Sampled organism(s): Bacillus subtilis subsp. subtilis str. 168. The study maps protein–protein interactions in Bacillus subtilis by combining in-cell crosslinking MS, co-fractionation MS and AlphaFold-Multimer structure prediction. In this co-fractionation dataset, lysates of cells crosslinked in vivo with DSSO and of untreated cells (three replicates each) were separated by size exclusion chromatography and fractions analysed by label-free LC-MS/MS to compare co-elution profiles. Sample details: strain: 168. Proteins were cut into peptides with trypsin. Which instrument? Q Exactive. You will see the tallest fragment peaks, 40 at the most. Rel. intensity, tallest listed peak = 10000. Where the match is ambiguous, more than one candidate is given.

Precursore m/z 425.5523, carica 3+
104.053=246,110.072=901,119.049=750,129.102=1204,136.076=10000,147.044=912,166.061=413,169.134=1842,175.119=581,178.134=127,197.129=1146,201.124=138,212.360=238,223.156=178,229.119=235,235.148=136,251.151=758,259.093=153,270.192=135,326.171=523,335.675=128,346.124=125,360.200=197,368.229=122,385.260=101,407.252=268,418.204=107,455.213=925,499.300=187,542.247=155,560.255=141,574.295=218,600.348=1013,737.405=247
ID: LRHMYGVNER
Match probability: 95%
Other contenders: none close
Monoisotopic mass: 1273.6350 Da; Matched intensity: 51%; Cleavages seen: 5 of 9; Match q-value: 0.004; From protein: Small ribosomal subunit protein uS4 (rpsD, P21466); Stretches of unproven order: L1-R2, M4-Y5, G6-V7, N8-E9
Peak identities: y1+ = 175.119, y3+ = 418.204, y5+ = 574.295, b2+ = 270.192, b3+ = 407.252, immonium M = 104.053, immonium H = 110.072, immonium Y = 136.076